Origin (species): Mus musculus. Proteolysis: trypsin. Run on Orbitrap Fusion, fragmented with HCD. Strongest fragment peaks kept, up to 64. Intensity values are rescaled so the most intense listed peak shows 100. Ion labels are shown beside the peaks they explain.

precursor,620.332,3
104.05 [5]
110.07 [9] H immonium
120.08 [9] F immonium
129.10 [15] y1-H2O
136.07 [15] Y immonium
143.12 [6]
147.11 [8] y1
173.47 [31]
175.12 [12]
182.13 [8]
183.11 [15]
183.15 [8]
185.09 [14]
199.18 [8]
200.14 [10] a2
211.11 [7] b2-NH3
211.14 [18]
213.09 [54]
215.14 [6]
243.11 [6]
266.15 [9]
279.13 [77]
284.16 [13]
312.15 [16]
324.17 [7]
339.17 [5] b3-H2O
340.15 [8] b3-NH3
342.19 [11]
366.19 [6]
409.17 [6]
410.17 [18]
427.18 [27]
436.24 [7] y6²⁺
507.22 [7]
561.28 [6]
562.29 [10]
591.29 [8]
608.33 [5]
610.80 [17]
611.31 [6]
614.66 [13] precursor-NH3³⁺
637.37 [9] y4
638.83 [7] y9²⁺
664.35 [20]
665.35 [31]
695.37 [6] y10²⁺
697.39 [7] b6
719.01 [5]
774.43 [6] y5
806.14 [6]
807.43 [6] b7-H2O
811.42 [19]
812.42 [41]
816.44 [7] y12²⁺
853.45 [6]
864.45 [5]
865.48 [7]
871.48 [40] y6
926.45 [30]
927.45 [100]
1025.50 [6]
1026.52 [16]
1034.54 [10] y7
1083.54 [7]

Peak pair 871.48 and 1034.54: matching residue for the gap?
A gap of 163.06 fits tyrosine (Y), residue mass 163.06.

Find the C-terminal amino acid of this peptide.
That is lysine (K).

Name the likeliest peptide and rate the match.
{"QVEILNQYPHFK[GG]TK": "firm"}

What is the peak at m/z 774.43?
What appears at m/z 774.43 is y5, namely the last 5 residues (HFKTK), charge 1+.